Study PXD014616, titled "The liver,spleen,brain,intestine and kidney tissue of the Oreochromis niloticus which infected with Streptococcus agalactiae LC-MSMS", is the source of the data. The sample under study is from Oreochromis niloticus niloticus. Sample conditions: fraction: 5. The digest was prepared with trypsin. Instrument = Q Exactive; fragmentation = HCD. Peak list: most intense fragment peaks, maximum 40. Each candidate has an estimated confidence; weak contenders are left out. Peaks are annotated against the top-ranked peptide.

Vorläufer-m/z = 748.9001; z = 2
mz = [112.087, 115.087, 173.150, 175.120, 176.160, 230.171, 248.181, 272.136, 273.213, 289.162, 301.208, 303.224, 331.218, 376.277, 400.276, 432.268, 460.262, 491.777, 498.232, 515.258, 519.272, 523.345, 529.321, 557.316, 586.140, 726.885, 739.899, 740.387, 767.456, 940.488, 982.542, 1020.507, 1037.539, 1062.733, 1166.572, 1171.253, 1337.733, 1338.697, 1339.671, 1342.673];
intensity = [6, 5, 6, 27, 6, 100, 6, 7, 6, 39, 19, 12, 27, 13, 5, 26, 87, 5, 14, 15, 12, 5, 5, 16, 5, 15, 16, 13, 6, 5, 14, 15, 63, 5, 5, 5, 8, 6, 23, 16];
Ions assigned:
ion	m/z
y1	175.12
y2	289.16
y4	515.26
y8	940.49
y9	1037.54
y9++	519.27
y10	1166.57
b1	331.22
b2	460.26
b3	557.32
b5	767.46
b7	982.54
y2-NH3	272.14
y4-NH3	498.23
y9-NH3	1020.51
a1	303.22
a2	432.27
a3	529.32
p-H2O++	739.90
p-NH3++	740.39
immonium R-NH3	112.09
whole tag	230.17
Candidates:
- (+229.16)-TEPPLNTPENR (confident, 99%)
Modified residues: a TMT 6/10/11-plex tag on the N-terminus; Chemical formula: C61[13C]4H106N17[15N]O22; Monoisotopic mass: 1495.7834 Da; Share of listed intensity explained: 77%; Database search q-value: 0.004; Specificity: one end was not made by the enzyme